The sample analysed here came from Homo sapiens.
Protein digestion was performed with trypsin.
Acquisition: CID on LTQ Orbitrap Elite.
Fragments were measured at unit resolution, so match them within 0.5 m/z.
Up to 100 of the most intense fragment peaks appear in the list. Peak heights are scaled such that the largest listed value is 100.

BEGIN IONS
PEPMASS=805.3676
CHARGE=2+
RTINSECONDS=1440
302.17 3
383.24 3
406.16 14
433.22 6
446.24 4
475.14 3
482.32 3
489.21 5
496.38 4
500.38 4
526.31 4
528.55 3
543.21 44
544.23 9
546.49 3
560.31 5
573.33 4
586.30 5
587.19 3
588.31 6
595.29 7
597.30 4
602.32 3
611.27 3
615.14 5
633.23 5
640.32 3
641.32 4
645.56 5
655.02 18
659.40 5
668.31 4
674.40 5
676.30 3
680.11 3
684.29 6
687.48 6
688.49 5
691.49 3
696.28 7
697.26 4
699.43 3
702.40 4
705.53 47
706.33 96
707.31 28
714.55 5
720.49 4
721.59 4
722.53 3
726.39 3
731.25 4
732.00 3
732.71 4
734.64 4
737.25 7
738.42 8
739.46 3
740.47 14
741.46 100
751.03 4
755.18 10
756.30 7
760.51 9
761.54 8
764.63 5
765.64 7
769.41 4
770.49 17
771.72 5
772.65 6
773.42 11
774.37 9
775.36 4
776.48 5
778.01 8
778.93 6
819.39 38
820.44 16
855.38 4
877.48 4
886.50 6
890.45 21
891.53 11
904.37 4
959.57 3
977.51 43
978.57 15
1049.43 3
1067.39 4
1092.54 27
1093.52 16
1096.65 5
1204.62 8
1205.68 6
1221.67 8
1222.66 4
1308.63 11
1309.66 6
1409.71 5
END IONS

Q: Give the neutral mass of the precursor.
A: The m/z less the proton mass (1.00728), all multiplied by 2, is 1608.721 Da.

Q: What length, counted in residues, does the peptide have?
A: It has 14 residues.

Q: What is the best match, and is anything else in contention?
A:
* SLTSEDSAIYHC(cam)AR	0.99

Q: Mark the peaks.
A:
- y5, 706.33
- y12^2+, 705.53
- y4, 543.21
- y8, 977.51
- y6, 819.39
- y5 13C, 707.31
- y9, 1092.54
- y7, 890.45
- y11^2+, 655.02
- y6 13C, 820.44
- y9 13C, 1093.52
- y8 13C, 978.57
- y3, 406.16
- y7 13C, 891.53
- y11, 1308.63
- b8-H2O, 773.42
- y4 13C, 544.23
- b11, 1204.62
- b11 13C, 1205.68
- b9-H2O, 886.50
- y11 13C, 1309.66
- y12, 1409.71
- b6, 633.23
- b7-H2O, 702.40
- b9, 904.37
- y4-NH3, 526.31
- b10-H2O, 1049.43
- b3, 302.17